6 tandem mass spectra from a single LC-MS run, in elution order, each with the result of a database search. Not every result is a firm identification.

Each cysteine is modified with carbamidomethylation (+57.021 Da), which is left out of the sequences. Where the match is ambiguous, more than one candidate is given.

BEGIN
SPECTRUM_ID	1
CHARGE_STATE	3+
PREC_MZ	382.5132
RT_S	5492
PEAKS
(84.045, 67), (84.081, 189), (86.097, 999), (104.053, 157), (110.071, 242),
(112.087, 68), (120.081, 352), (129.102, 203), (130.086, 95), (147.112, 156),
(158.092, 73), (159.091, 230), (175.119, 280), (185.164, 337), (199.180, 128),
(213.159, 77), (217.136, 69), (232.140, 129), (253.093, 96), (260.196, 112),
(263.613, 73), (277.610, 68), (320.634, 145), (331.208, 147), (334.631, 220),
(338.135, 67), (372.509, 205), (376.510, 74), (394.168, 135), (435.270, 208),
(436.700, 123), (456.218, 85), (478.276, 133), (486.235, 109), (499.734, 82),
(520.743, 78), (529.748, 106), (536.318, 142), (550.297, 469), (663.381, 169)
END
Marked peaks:
y_1 +R	175.119
y_2 +G	232.140
y_3 +V	331.208
y_4 +F	478.276
y_7^2+ +LE[+37.9469]N	436.700
y_8^2+ +V	486.235
y_9^2+ +S	529.748
y_1-NH3	158.092
y_9-H2O^2+	520.743
precursor-H2O^3+	376.510
Imm-L/I	86.097
Imm-R-NH3	112.087
Imm-F	120.081
Possible peptides:
#1 SSVLENFVGR with a calcium ion in place of two protons (+37.947 Da); the site is not settled, 90%

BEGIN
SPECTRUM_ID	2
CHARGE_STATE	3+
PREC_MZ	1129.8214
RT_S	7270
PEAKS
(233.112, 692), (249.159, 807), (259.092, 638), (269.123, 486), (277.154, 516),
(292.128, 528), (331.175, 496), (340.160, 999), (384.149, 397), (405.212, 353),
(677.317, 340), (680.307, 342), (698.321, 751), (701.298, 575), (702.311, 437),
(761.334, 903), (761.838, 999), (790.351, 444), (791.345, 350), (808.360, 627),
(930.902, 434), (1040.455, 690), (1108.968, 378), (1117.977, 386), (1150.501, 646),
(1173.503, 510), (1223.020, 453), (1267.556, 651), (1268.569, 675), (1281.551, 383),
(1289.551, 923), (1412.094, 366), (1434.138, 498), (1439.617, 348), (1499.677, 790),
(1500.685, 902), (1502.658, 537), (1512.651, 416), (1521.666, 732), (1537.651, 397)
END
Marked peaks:
y_22^2+	1150.501
b_22^2+	1108.968
b_28^2+	1439.617
y_11-H2O	1267.556
y_14-H2O	1512.651
b_23-H2O^2+	1173.503
y_11-H2O iso1	1268.569
Possible peptides:
#1 GMATCFAYGQTGSGKTHTMGGDFSGKNQDCSK with an M+1 precursor, 50%
#2 YQSVSNACVHSVM[+15.9949]HSHTDVCFTEENTALF with an M+1 precursor, 5%

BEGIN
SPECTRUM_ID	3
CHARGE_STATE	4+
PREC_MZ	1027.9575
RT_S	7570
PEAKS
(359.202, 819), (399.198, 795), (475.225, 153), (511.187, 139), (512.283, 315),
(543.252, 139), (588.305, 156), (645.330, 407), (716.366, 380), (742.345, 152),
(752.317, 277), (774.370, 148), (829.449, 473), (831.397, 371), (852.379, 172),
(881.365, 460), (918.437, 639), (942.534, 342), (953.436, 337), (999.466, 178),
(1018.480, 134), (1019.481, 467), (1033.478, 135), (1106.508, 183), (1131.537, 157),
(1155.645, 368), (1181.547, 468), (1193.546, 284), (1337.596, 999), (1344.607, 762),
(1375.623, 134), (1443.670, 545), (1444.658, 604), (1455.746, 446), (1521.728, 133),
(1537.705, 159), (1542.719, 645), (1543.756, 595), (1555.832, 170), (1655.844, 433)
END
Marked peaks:
y_3 +PSR	359.202
y_5 +TQ	588.305
y_6 +G	645.330
y_7 +E	774.370
y_8 +G	831.397
y_9 +S	918.437
y_10 +T	1019.481
y_11 +S	1106.508
y_12 +S	1193.546
y_14 +GS	1337.596
y_16 +TV	1537.705
b_4	511.187
b_6 +IQ	752.317
b_7 +E	881.365
Possible peptides:
#1 MYTDIQEPM[+15.9949]LN[+0.9840]AAQEQFGGNPFATVGSSSTSGEGTQPSR with an M+1 precursor, 35%
#2 MYTDIQEPM[+15.9949]LNAAQEQFGGN[+0.9840]PFATVGSSSTSGEGTQPSR with an M+1 precursor, 30%
#3 MYTDIQEPM[+15.9949]LNAAQ[+0.9840]EQFGGNPFATVGSSSTSGEGTQPSR with an M+1 precursor, 10%
#4 MYTDIQEPM[+15.9949]LNAAQEQ[+0.9840]FGGNPFATVGSSSTSGEGTQPSR with an M+1 precursor, 10%

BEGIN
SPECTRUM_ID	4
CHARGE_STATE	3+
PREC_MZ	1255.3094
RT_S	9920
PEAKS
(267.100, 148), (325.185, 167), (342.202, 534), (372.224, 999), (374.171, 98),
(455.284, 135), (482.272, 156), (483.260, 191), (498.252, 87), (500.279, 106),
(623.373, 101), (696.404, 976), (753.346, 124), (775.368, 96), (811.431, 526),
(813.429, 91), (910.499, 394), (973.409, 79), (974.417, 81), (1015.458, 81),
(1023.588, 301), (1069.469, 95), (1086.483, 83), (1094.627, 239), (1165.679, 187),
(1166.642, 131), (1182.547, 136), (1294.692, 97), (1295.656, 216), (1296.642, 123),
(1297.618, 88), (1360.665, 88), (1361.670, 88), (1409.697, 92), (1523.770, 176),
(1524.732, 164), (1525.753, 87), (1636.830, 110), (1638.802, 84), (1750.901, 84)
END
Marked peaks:
y_3 +PQK	372.224
y_4 +Q	500.279
y_6 +PV	696.404
y_7 +D	811.431
y_8 +V	910.499
y_9 +I	1023.588
y_10 +A	1094.627
y_11 +A	1165.679
y_12 +E	1294.692
y_15 +DTQ	1638.802
b_3 +VEL	342.202
b_4 +L	455.284
b_6 +PA	623.373
y_4-H2O	482.272
y_4-NH3	483.260
PVQ internal	325.185
PALTD internal	498.252
Possible peptides:
#1 VELLPALTDNYM[+15.9949]YLIIDEDTQEAAIVDPVQPQK with an M+3 precursor, 85%
Elemental formula: C168H266N38O57S
Explained intensity: 67%
Protein: Hydroxyacylglutathione hydrolase, mitochondrial (Hagh, Q99KB8)
Organism: Mus musculus

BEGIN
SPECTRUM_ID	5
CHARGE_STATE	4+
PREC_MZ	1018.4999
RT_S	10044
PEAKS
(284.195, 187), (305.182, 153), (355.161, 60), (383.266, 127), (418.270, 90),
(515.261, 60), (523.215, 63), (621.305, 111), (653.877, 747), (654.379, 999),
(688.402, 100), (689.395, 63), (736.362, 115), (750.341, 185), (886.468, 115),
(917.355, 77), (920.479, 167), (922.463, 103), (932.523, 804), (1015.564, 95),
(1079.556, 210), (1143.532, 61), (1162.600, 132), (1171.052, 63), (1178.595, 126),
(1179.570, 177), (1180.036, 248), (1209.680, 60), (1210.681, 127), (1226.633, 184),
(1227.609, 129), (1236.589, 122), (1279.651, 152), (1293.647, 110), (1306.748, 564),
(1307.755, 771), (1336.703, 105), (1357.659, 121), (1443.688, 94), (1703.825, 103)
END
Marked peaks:
y_3 +SAK	305.182
y_4 +I	418.270
y_7 +GNV	688.402
y_9 +PF	932.523
y_10 +M[+15.9949]	1079.556
y_11 +F	1226.633
y_12 +M	1357.659
y_10-CH4SO	1015.564
b_6-H2O	523.215
b_8-H2O	750.341
PQE internal	355.161
PFGNV internal	515.261
Possible peptides:
#1 EGPEGANLFIYHLPQEFGDQDILQMFM[+15.9949]PFGNVISAK with an M+2 precursor, 50%
#2 EGPEGANLFIYHLPQ[+0.9840]EFGDQDILQMFM[+15.9949]PFGNVISAK with an M+1 precursor, 5%

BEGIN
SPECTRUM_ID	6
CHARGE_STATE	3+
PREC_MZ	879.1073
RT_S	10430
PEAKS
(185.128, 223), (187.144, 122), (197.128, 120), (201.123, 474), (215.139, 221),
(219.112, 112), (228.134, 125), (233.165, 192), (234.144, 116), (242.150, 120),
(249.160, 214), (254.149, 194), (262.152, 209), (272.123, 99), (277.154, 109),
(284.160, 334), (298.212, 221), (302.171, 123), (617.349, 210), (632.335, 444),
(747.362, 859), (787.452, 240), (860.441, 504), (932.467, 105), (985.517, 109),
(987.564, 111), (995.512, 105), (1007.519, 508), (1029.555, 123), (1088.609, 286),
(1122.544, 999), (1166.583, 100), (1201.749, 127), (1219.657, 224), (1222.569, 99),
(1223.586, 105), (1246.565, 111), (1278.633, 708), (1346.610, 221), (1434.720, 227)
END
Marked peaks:
y_2 +SR	262.152
y_5 +QEL	632.335
y_6 +D	747.362
y_7 +I	860.441
y_8 +F	1007.519
y_9 +D	1122.544
y_11 +GV	1278.633
y_13 +GV	1434.720
b_2 +SL	201.123
b_3 +T	302.171
b_3-H2O	284.160
LT-CO internal	187.144
LT-H2O internal	197.128
LT internal	215.139
AF internal	219.112
AEA internal	272.123
Possible peptides:
#1 SLTLGYM[+15.9949]AEAFGVGVDFIDQELSR with an M+1 precursor, 90%
Elemental formula: C117H180N28O39S
Explained intensity: 62%
Protein: 26S proteasome non-ATPase regulatory subunit 6 (Psmd6, Q99JI4)
Organism: Mus musculus

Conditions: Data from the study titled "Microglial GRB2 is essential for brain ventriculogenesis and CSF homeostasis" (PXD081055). Sample organism: Mus musculus. For digestion, trypsin was used. Instrument: Q Exactive Plus, HCD.